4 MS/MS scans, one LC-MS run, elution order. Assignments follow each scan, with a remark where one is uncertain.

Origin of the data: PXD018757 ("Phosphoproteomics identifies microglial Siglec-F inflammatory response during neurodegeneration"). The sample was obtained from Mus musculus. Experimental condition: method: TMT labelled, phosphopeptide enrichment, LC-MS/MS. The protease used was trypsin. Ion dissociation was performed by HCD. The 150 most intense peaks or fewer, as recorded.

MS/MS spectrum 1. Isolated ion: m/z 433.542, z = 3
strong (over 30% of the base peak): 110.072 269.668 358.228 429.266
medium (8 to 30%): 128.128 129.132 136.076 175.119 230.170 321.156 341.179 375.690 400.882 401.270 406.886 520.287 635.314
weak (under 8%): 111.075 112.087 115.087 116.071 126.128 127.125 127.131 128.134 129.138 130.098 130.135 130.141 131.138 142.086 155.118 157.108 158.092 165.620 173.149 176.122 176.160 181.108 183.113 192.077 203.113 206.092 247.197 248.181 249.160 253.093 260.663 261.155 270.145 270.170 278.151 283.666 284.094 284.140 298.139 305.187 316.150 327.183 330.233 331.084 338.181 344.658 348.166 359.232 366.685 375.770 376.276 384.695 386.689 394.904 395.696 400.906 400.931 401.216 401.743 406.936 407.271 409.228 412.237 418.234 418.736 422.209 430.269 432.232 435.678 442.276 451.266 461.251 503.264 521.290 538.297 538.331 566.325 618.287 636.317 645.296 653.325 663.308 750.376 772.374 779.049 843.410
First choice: (+229.16)-QAHDS(+79.97)LYR
Confidence: 0.99
Assigned peaks: 110.072 -> Imm-H, 429.266 -> b2, 358.228 -> b1, 635.314 -> y5-H3PO4, 175.119 -> y1, 375.690 -> b5-H3PO4 2+, 136.076 -> Imm-Y, 520.287 -> y4-H3PO4, 341.179 -> b4 2+, 401.270 -> a2, 128.128 -> reporter ion, 230.170 -> tag ion, 129.132 -> reporter ion, 400.882 -> precursor-H3PO4 3+, 321.156 -> y2-NH3, 283.666 -> b3 2+, 451.266 -> y3, 338.181 -> y2, 330.233 -> a1, 127.125 -> reporter ion, 126.128 -> reporter ion, 158.092 -> y1-NH3, 130.135 -> reporter ion, 129.138 -> reporter ion, 131.138 -> reporter ion, 127.131 -> reporter ion, 128.134 -> reporter ion, 112.087 -> Imm-R-NH3, 636.317 -> y5-H3PO4 13C, 401.216 -> precursor-H3PO4 3+ 13C, 253.093 -> internal-HD, 386.689 -> y6-H3PO4 2+, 130.141 -> reporter ion, 521.290 -> y4-H3PO4 13C, 772.374 -> y6-H3PO4, 430.269 -> b2 13C, 111.075 -> Imm-H 13C, 750.376 -> b5-H3PO4, 538.331 -> a3, 566.325 -> b3, 843.410 -> y7-H3PO4, 359.232 -> b1 13C, 176.122 -> y1 13C, 157.108 -> y1-H2O, 422.209 -> y7-H3PO4 2+, 435.678 -> y6 2+, 412.237 -> b2-NH3

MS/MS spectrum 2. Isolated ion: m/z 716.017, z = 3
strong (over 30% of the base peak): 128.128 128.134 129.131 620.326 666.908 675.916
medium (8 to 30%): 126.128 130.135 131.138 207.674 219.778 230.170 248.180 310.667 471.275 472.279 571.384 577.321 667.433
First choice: (+229.16)-LSM(+15.99)PQSAAVNTT(+79.97)PPHNR
Confidence: 0.40
Close rivals: (+229.16)-LSM(+15.99)PQS(+79.97)AAVNTTPPHNR 0.10; (+229.16)-LSM(+15.99)PQSAAVNT(+79.97)TPPHNR 0.05
Assigned peaks (top candidate): 128.128 -> reporter ion, 129.131 -> reporter ion, 620.326 -> y5, 128.134 -> reporter ion, 130.135 -> reporter ion, 131.138 -> reporter ion, 126.128 -> reporter ion, 230.170 -> tag ion, 577.321 -> b3, 310.667 -> y5 2+

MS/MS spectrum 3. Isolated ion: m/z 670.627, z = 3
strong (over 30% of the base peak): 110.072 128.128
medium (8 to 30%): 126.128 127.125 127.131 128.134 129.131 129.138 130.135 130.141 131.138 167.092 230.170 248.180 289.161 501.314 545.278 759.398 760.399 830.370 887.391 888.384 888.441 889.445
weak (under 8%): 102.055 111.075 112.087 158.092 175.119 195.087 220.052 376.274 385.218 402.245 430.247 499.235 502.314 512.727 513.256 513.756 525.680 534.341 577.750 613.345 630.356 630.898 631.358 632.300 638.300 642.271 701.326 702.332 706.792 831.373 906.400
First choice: (+229.16)-AEDSS(+79.97)EGHEEEVLGGR
Confidence: 0.85
Close rivals: (+229.16)-AEDS(+79.97)SEGHEEEVLGGR 0.15
Assigned peaks (top candidate): 110.072 -> Imm-H, 128.128 -> reporter ion, 129.131 -> reporter ion, 887.391 -> b7-H3PO4, 130.135 -> reporter ion, 126.128 -> reporter ion, 127.125 -> reporter ion, 759.398 -> y7, 129.138 -> reporter ion, 230.170 -> tag ion, 130.141 -> reporter ion, 131.138 -> reporter ion, 127.131 -> reporter ion, 167.092 -> internal-GH-CO, 501.314 -> y5, 760.399 -> y7 13C, 128.134 -> reporter ion, 830.370 -> b6-H3PO4, 545.278 -> b3, 888.441 -> y8, 289.161 -> y3, 102.055 -> Imm-E, 701.326 -> b5-H3PO4, 512.727 -> b8-H3PO4 2+, 402.245 -> y4, 630.356 -> y6, 158.092 -> y1-NH3, 513.256 -> y9 2+, 195.087 -> internal-GH, 175.119 -> y1, 831.373 -> b6-H3PO4 13C, 430.247 -> b2, 513.756 -> y9 2+ 13C, 111.075 -> Imm-H 13C, 385.218 -> y4-NH3, 502.314 -> y5 13C, 702.332 -> b5-H3PO4 13C, 112.087 -> Imm-R-NH3

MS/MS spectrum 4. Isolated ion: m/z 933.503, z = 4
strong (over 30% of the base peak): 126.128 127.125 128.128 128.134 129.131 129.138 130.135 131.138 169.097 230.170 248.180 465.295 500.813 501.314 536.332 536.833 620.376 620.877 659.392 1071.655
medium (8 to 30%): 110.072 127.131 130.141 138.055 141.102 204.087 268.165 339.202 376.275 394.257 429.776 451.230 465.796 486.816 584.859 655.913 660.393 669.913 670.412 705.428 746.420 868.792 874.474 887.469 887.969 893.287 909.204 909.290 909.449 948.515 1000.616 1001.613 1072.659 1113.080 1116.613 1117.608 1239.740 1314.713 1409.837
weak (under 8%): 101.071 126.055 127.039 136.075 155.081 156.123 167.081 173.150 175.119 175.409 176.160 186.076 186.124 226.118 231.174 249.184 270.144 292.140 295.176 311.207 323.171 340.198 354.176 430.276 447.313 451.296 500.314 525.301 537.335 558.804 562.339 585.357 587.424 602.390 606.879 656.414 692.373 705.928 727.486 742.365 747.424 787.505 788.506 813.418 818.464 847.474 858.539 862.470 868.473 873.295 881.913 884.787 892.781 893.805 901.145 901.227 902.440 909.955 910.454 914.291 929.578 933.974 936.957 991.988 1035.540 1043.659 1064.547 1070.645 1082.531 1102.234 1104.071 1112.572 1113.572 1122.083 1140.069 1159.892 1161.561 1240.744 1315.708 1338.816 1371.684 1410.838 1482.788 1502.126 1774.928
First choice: (+229.16)-K(+229.16)AEAAAAPAVAPGPAQPGHVS(+79.97)PTPATTSPGEK(+229.16)
Confidence: 0.98
Assigned peaks: 536.332 -> b7 2+, 500.813 -> b6 2+, 620.376 -> b9 2+, 129.131 -> reporter ion, 128.128 -> reporter ion, 129.138 -> reporter ion, 536.833 -> b7 2+ 13C, 127.125 -> reporter ion, 659.392 -> y4, 230.170 -> tag ion, 620.877 -> b9 2+ 13C, 1071.655 -> b7, 130.135 -> reporter ion, 128.134 -> reporter ion, 131.138 -> reporter ion, 126.128 -> reporter ion, 465.295 -> b5 2+, 169.097 -> internal-AP, 501.314 -> b6 2+ 13C, 110.072 -> Imm-H, 130.141 -> reporter ion, 1000.616 -> b6, 669.913 -> b10 2+, 376.275 -> y1, 1113.080 -> y21-H3PO4 2+ 13C, 1116.613 -> y9, 268.165 -> internal-PAV, 1072.659 -> b7 13C, 670.412 -> b10 2+ 13C, 887.469 -> y16-H3PO4 2+, 451.230 -> internal-PGPAQ, 746.420 -> y5, 429.776 -> b4 2+, 887.969 -> y16-H3PO4 2+ 13C, 1314.713 -> y11, 660.393 -> y4 13C, 127.131 -> reporter ion, 705.428 -> b11 2+, 948.515 -> y7, 394.257 -> b3 2+, 465.796 -> b5 2+ 13C, 141.102 -> internal-AP-CO, 584.859 -> b8 2+, 1409.837 -> b11, 1239.740 -> b9, 1117.608 -> y9 13C, 339.202 -> internal-APAV, 1001.613 -> b6 13C, 1482.788 -> y13-H3PO4, 1112.572 -> y21-H3PO4 2+, 1161.561 -> y21 2+, 929.578 -> b5, 705.928 -> b11 2+ 13C, 585.357 -> b8 2+ 13C, 1410.838 -> b11 13C, 1113.572 -> y21-H3PO4 2+ 13C2, 747.424 -> y5 13C, 537.335 -> b7 2+ 13C2, 847.474 -> y6, 231.174 -> tag ion 13C, 692.373 -> y12-H3PO4 2+, 101.071 -> Imm-Q, 1315.708 -> y11 13C, 587.424 -> b1, 323.171 -> internal-APGP, 742.365 -> y20 3+, 1338.816 -> b10, 1043.659 -> a7, 991.988 -> y17-NH3 2+, 430.276 -> b4 2+ 13C, 562.339 -> y3, 1240.744 -> b9 13C, 226.118 -> internal-QP, 1035.540 -> y19-H3PO4 2+, 787.505 -> b3, 858.539 -> b4, 270.144 -> internal-TPA, 354.176 -> internal-GPAQ, 155.081 -> internal-PG, 292.140 -> internal-PGH, 788.506 -> b3 13C, 558.804 -> y9 2+